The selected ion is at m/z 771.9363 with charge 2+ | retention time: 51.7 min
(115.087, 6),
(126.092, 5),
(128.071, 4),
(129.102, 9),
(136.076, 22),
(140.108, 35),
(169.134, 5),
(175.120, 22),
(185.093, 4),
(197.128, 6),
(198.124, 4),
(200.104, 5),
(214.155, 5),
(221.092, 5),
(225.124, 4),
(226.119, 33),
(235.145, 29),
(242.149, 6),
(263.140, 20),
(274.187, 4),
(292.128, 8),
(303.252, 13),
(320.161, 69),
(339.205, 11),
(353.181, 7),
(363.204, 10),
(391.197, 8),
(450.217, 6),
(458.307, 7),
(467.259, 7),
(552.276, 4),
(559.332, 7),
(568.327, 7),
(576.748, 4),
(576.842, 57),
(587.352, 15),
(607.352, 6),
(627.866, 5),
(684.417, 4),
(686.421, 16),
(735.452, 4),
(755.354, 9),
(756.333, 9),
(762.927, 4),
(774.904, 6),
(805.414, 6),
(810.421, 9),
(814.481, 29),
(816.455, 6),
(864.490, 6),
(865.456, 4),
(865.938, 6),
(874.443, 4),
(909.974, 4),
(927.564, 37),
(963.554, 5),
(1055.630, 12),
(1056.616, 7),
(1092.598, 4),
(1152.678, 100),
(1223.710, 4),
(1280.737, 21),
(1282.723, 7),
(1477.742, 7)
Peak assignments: y1+ = 175.120, y2+ = 274.187, y3+ = 458.307, y4+ = 587.352, y5+ = 686.421, y6+ = 814.481, y7+ = 927.564, y8+ = 1055.630, y9+ = 1152.678, y9++ = 576.842, y10+ = 1223.710, y11+ = 1280.737, b2+ = 263.140, b3+ = 320.161, b4+ = 391.197, y9-NH3++ = 568.327, a2+ = 235.145, a4+ = 363.204, prec-H2O++ = 762.927, PQ-CO internal = 198.124, QL-CO internal = 214.155, YG internal = 221.092, PQ internal = 226.119, QL internal = 242.149, YGA internal = 292.128, PQL internal = 339.205, PQLQ internal = 467.259, immonium Y = 136.076
Call: VYGAPQLQVEK[Propionyl]VR
Confidence: 90%
Mods: propionylation on K11; Formula: C70H115N19O20; Error: +1.0 ppm; Bond coverage: 11 of 12; Organism: Homo sapiens; Precursor neutral mass: 1541.858 Da; Order taken from the database: V1-Y2

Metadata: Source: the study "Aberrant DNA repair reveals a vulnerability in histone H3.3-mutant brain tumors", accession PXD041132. Sample organism: Homo sapiens. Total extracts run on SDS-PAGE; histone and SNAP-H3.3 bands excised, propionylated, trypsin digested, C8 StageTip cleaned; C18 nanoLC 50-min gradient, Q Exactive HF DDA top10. Experimental condition: strain: U2OS; material: cells (histone gel bands from total extract). The protease here was trypsin. Acquisition: HCD on Q Exactive HF.